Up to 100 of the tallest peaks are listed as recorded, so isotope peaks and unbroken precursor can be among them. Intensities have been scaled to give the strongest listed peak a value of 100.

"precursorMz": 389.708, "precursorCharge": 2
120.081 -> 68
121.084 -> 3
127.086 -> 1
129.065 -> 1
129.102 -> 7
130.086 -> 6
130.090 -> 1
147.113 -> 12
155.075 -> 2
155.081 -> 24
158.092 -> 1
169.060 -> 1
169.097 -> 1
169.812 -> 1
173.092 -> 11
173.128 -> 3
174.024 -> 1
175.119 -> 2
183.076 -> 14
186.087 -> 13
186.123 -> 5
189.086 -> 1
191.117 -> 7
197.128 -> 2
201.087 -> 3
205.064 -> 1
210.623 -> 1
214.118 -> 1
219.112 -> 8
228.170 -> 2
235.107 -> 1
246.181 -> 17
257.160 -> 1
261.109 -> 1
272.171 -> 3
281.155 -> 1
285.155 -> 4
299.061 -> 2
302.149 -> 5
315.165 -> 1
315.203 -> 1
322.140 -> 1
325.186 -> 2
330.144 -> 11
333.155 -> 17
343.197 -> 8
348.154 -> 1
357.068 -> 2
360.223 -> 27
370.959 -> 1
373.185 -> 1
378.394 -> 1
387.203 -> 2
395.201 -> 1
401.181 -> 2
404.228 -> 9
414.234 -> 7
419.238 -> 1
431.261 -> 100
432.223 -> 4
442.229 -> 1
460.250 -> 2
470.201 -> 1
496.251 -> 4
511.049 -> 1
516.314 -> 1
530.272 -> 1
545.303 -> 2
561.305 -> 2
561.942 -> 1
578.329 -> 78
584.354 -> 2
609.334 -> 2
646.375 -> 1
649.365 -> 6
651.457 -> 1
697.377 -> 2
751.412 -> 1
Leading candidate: EAFANVK
Conf.: very high, 99%
Runners-up: nothing close
Mods: none
Formula: C35H55N9O11
Explained intensity: 81%
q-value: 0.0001
Species: Staphylococcus aureus
Ion assignments:
120.081  immonium F
121.084  immonium F isotope
129.102  y1-18
130.086  y1-17
147.113  y1
158.092  int AN-28
173.092  a2
183.076  b2-18
186.087  int AN
186.123  int NV-28
191.117  int AF-28
201.087  b2
214.118  int NV
219.112  int AF
228.170  y2-18
246.181  y2
281.155  y5-17(2+)
285.155  int ANV
325.186  y6(2+)
330.144  b3-18
333.155  int FAN
343.197  y3-17
348.154  b3
360.223  y3
401.181  b4-18
414.234  y4-17
431.261  y4
432.223  int FANV
561.305  y5-17
578.329  y5
649.365  y6

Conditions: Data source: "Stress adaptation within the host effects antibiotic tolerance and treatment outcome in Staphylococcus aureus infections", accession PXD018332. Sample: Staphylococcus aureus. The sample: extract: insoluble protein fraction, trypsin digest. Cleaved with trypsin. The measurements were made on Q Exactive.